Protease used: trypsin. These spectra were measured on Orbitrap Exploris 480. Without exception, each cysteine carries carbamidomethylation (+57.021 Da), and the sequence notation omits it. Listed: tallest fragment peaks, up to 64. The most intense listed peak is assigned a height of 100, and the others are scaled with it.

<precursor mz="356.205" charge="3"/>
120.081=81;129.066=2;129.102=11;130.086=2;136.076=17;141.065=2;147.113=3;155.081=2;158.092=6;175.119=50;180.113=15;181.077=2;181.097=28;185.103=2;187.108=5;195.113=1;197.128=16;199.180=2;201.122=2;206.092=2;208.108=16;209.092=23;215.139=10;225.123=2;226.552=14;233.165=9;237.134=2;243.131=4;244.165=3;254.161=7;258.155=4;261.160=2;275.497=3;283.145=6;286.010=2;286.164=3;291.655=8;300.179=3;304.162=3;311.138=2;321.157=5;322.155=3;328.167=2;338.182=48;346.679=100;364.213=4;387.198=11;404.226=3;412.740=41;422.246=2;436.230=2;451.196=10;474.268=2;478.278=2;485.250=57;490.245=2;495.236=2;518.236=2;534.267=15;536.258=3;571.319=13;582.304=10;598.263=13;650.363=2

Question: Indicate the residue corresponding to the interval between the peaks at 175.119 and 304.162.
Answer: Gap of 129.043 observed, consistent with residue mass 129.043 for glutamate (E).

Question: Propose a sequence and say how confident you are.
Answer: ELPRPAVER
Probability correct: 99%

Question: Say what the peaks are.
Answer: 158.092: y1-NH3, 175.119: y1, 215.139: a2, 225.123: b2-H2O, 243.131: b2, 275.497: y7^3+, 286.164: y5^2+, 304.162: y2, 364.213: y6^2+, 404.226: y7-NH3^2+, 412.740: y7^2+, 474.268: y4, 478.278: b4-H2O, 571.319: y5